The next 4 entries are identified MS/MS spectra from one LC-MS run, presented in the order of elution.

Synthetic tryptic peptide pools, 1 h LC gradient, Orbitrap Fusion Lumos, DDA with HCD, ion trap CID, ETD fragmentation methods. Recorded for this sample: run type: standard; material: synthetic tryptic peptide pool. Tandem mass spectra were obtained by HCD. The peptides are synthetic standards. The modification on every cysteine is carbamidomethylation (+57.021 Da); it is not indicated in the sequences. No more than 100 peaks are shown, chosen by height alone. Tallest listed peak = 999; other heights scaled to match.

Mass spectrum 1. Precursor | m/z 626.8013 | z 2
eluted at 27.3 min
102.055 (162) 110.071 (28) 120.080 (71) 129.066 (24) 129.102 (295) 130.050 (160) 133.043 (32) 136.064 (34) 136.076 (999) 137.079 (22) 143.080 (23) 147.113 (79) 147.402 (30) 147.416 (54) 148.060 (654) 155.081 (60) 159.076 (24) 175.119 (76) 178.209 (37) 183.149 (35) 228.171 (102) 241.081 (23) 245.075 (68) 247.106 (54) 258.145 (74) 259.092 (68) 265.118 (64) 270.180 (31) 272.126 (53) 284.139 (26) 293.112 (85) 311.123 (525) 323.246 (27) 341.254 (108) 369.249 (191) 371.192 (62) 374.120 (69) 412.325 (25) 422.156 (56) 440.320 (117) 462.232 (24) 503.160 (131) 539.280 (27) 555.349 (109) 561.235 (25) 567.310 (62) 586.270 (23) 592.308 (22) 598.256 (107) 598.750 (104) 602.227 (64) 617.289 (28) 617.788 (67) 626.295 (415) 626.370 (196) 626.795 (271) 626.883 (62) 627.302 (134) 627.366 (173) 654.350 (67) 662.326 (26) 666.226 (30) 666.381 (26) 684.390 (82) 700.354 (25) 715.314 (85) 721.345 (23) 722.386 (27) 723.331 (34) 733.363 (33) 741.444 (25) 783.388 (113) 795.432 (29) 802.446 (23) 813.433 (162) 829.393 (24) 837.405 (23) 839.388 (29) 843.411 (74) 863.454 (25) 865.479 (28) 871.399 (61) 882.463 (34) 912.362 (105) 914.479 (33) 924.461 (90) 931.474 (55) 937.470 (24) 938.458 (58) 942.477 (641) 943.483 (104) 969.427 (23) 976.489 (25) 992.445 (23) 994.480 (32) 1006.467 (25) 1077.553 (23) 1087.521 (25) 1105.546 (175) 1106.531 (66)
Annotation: 102.055 (Imm-E), 130.050 (y1-H2O+), 136.076 (Imm-Y), 137.079 (Imm-Y M+1), 148.060 (y1+), 228.171 (b2+), 241.081 (internal-EE-H2O), 245.075 (internal-DE), 259.092 (internal-EE), 293.112 (y2-H2O+), 311.123 (y2+), 323.246 (b3-H2O+), 341.254 (b3+), 374.120 (internal-DEE), 412.325 (a4+), 422.156 (y3-H2O+), 440.320 (b4+), 503.160 (internal-DEEE), 555.349 (b5+), 617.788 (p-H2O++), 626.795 (p++), 627.302 (p++ M+1), 666.381 (b6-H2O+), 684.390 (b6+), 813.433 (b7+), 914.479 (a8+), 924.461 (b8-H2O+), 942.477 (b8+), 943.483 (b8+ M+1), 1077.553 (a9+), 1087.521 (b9-H2O+), 1105.546 (b9+), 1106.531 (b9+ M+1)
Matches:
- VKIVDEEEYE | 0.99
Mods: none
Order not shown by the fragments: V1-K2

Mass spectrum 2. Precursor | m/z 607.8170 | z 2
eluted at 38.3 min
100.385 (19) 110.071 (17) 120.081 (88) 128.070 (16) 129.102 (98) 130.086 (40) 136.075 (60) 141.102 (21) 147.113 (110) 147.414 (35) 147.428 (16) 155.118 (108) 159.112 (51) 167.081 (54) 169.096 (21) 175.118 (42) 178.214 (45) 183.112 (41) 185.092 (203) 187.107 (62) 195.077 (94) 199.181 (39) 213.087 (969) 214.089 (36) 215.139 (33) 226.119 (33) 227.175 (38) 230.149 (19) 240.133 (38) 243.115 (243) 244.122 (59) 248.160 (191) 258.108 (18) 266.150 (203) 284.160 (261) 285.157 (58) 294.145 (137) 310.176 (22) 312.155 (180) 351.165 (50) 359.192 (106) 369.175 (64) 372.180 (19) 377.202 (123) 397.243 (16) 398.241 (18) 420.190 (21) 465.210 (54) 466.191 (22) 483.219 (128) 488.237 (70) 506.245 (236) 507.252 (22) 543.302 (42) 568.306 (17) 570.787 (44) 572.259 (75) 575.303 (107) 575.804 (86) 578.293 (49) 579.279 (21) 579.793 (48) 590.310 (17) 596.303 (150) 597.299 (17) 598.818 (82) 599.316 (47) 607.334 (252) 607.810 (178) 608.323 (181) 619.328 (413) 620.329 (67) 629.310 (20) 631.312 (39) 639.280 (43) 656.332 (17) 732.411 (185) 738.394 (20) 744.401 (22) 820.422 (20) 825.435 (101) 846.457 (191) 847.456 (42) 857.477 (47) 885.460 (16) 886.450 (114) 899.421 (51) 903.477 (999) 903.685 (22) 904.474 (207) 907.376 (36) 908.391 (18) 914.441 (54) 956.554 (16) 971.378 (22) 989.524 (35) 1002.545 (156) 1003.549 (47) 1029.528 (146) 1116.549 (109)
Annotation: 128.070 (a1+), 129.102 (y1-H2O+), 130.086 (y1-NH3+), 147.113 (y1+), 185.092 (a2+), 195.077 (b2-H2O+), 199.181 (internal-IL-CO), 213.087 (b2+), 214.089 (b2+ M+1), 227.175 (internal-IL), 230.149 (y2-H2O+), 248.160 (y2+), 284.160 (a3+), 285.157 (internal-GNI), 294.145 (b3-H2O+), 312.155 (b3+), 351.165 (b4-H2O+), 359.192 (y3-H2O+), 369.175 (b4+), 372.180 (internal-LEE), 377.202 (y3+), 398.241 (internal-GNIL), 465.210 (b5-H2O+), 466.191 (b5-NH3+), 483.219 (b5+), 488.237 (y4-H2O+), 506.245 (y4+), 507.252 (y4+ M+1), 568.306 (a6+), 578.293 (b6-H2O+), 579.279 (b6-NH3+), 596.303 (b6+), 597.299 (b6+ M+1), 607.810 (p++), 619.328 (y5+), 620.329 (y5+ M+1), 732.411 (y6+), 820.422 (b8-H2O+), 846.457 (y7+), 847.456 (y7+ M+1), 885.460 (y8-H2O+), 886.450 (y8-NH3+), 903.477 (y8+), 904.474 (y8+ M+1), 1002.545 (y9+), 1003.549 (y9+ M+1)
Matches:
- [Delta:H(2)C(2)]-EGVGNILEETK | 0.85
- something unlisted | 0.15
Mods: an acetaldehyde adduct on the N-terminus
Order not shown by the fragments: E1-G2

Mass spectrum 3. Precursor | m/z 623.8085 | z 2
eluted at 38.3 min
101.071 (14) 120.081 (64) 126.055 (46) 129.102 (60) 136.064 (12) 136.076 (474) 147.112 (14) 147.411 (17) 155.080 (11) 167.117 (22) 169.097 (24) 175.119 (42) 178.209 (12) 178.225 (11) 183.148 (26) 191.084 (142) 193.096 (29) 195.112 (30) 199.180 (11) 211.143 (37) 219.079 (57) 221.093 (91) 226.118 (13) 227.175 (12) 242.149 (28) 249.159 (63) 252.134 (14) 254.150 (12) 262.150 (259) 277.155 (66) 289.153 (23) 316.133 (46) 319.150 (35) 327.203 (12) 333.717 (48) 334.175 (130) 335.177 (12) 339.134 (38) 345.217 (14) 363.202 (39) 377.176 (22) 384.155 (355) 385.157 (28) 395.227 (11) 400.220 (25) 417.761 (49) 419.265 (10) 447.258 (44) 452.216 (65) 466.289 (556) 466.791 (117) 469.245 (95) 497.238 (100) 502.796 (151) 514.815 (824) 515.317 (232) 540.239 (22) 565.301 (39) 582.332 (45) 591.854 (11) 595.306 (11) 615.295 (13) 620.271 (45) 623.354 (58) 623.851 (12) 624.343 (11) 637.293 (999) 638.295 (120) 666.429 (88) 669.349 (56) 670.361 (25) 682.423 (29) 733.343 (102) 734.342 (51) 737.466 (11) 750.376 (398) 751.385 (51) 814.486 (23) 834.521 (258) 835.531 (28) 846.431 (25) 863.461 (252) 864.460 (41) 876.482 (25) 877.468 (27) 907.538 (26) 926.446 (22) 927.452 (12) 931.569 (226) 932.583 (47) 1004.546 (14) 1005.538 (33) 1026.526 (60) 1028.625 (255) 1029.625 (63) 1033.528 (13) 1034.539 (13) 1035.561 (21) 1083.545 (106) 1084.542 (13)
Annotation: 136.076 (Imm-Y), 175.119 (y1+), 183.148 (internal-LP-CO), 193.096 (a2+), 199.180 (internal-LL-CO), 211.143 (internal-LP), 221.093 (b2+), 227.175 (internal-LL), 249.159 (internal-YL-CO), 262.150 (y2+), 277.155 (internal-YL), 319.150 (y5++), 334.175 (internal-GYL), 335.177 (internal-GYL M+1), 377.176 (y3+), 384.155 (b3+), 385.157 (b3+ M+1), 447.258 (internal-GYLL), 469.245 (a4+), 497.238 (b4+), 540.239 (y4+), 615.295 (p-NH3++), 620.271 (y5-NH3+), 637.293 (y5+), 638.295 (y5+ M+1), 733.343 (y6-NH3+), 734.342 (y6-NH3+ M+1), 750.376 (y6+), 751.385 (y6+ M+1), 846.431 (y7-NH3+), 863.461 (y7+), 864.460 (y7+ M+1), 1026.526 (y8+), 1083.545 (y9+), 1084.542 (y9+ M+1)
Matches:
- YGYLLPYDSR | 0.99
Mods: none
Order not shown by the fragments: none

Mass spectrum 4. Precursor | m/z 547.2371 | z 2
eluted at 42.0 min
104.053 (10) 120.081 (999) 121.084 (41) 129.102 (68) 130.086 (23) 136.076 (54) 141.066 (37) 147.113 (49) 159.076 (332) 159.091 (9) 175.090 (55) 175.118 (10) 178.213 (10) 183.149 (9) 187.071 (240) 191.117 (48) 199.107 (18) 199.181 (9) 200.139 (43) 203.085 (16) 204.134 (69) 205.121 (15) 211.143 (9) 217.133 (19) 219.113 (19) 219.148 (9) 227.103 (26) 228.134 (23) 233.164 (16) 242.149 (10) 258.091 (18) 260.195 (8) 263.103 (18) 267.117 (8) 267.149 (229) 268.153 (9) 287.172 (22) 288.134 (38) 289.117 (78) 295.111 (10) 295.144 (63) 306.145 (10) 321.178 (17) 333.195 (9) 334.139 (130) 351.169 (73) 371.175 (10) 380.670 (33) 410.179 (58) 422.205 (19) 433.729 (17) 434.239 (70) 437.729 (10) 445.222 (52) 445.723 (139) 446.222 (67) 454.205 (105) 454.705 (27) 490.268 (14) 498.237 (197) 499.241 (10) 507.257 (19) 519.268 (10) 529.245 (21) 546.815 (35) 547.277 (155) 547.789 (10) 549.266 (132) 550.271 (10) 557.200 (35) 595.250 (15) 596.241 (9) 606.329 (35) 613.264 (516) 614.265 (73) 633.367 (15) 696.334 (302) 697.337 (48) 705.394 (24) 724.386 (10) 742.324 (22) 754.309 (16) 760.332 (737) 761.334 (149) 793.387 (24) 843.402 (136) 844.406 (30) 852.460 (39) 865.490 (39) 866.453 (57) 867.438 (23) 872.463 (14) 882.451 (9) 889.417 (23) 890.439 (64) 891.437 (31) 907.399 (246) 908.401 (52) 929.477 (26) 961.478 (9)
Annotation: 104.053 (Imm-M), 120.081 (Imm-F), 121.084 (Imm-F M+1), 129.102 (y1-H2O+), 130.086 (y1-NH3+), 147.113 (y1+), 159.076 (a2+), 187.071 (b2+), 191.117 (internal-AF-CO), 204.134 (y2+), 219.113 (internal-AF), 263.103 (internal-FD), 267.117 (internal-FM[Oxidation]-CO), 267.149 (internal-FF-CO), 268.153 (internal-FF-CO M+1), 287.172 (y3-CH4SO+), 295.111 (internal-FM[Oxidation]), 295.144 (internal-FF), 306.145 (a3+), 334.139 (b3+), 351.169 (y3+), 380.670 (y6++), 422.205 (y7-CH4SO++), 434.239 (y4-CH4SO+), 454.205 (y7++), 454.705 (y7++ M+1), 498.237 (y4+), 499.241 (y4+ M+1), 549.266 (y5-CH4SO+), 550.271 (y5-CH4SO+ M+1), 557.200 (internal-FDFM[Oxidation]), 595.250 (y5-H2O+), 613.264 (y5+), 614.265 (y5+ M+1), 696.334 (y6-CH4SO+), 697.337 (y6-CH4SO+ M+1), 742.324 (y6-H2O+), 760.332 (y6+), 761.334 (y6+ M+1), 843.402 (y7-CH4SO+), 844.406 (y7-CH4SO+ M+1), 907.399 (y7+), 908.401 (y7+ M+1)
Matches:
- DAFFDFM[Oxidation]GK | 0.99
Mods: oxidation on M7
Order not shown by the fragments: D1-A2